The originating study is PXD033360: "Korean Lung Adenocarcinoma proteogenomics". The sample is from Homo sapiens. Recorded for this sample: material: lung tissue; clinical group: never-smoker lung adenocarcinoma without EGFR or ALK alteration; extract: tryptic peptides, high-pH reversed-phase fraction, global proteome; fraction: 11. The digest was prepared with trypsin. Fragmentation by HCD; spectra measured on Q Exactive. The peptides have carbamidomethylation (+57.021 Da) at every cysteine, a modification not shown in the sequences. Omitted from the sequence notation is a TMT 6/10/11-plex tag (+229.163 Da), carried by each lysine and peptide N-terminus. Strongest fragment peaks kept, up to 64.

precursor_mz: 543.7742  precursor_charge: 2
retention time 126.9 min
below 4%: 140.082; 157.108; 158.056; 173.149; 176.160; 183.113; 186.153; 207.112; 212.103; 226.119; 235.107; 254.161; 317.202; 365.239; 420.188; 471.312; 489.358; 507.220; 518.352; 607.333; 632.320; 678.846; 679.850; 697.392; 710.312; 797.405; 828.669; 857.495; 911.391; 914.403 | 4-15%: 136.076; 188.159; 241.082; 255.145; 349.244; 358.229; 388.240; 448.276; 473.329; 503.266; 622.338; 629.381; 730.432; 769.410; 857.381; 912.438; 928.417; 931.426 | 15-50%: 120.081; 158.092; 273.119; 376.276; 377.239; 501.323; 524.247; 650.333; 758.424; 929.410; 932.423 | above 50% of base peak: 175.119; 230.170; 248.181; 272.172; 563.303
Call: FADSFDR (98%)
Modifications: only the fixed ones; Formula: C46[13C]4H72N11[15N]O15; Theoretical neutral mass: 1085.5345 Da; Explained intensity: 52%; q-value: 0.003; Source protein: Calnexin (CANX, P27824); Residues: 71-77; Precursor neutral mass: 1085.534 Da; Cleavage: one end was not made by the enzyme; Stretches of unproven order: none
Annotated peaks:
y1 175.119
intact tag 230.170
b3 563.303
y4 524.247
immonium F 120.081
b4 650.333
b1 377.239
y1-NH3 158.092
y2-NH3 273.119
b6 912.438
b2 448.276
a1 349.244
a5 769.410
a4 622.338
y4-NH3 507.220
y6 710.312
b4-H2O 632.320
y1-H2O 157.108
y3-NH3 420.188
b5 797.405
internal SF-CO 207.112
internal SF 235.107